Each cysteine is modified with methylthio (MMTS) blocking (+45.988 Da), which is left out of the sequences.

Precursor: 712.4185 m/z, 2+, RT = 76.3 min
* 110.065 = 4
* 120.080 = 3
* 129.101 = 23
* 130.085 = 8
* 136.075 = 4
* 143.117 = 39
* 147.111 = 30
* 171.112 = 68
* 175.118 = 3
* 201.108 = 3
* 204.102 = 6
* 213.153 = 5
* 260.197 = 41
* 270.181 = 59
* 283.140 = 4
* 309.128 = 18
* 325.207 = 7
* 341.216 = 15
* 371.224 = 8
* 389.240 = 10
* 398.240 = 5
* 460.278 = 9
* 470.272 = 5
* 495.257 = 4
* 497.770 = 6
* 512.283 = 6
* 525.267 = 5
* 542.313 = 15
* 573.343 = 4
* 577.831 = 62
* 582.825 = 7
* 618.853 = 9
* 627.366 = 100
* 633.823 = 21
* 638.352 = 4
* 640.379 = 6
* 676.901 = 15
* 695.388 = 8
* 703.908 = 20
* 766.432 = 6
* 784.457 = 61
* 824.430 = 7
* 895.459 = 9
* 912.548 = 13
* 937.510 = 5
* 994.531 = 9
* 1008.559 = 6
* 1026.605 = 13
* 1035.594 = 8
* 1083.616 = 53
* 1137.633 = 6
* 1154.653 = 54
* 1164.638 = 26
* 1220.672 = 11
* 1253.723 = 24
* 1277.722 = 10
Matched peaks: y1+ at 147.111, y2+ at 260.197, y3+ at 389.240, y4+ at 460.278, y7+ at 784.457, y8+ at 912.548, y9+ at 1026.605, y10+ at 1083.616, y10++ at 542.313, y11+ at 1154.653, y11++ at 577.831, y12+ at 1253.723, y12++ at 627.366, y13++ at 676.901, b2+ at 171.112, b3+ at 270.181, b4+ at 341.216, b5+ at 398.240, b6+ at 512.283, b7+ at 640.379, b11+ at 1035.594, b12+ at 1164.638, b12++ at 582.825, b13+ at 1277.722, y1-H2O+ at 129.101, y1-NH3+ at 130.085, y11-NH3+ at 1137.633, y12-NH3++ at 618.853, b6-NH3+ at 495.257, a2+ at 143.117, parent-NH3++ at 703.908, int. PNLAE at 525.267, int. PNLAEL at 638.352
Leading candidate: AVVAGNKPNLAELK
Posterior probability: 0.99
Molecular formula: C63H110N18O19; Precursor error: +2.1 ppm; Bonds covered: 11 of 13; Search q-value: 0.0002; Protein: Fatty-acid and retinol-binding protein 1 (HPBE_LOCUS23575, A0A183GLK6)

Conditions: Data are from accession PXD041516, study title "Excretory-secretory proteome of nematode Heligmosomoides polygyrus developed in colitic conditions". Organism of origin: Heligmosomoides polygyrus bakeri. The study compares the excretory-secretory proteins of Heligmosomoides polygyrus bakeri fourth-stage larvae, males and females, that developed in mice with dextran sulphate sodium-induced colitis or in untreated control mice. Larvae were collected six days after infection, cultured by sex, and their secreted proteins identified by LC-MS/MS. Proteins were proteolysed with trypsin. Data acquired on LTQ Orbitrap Elite.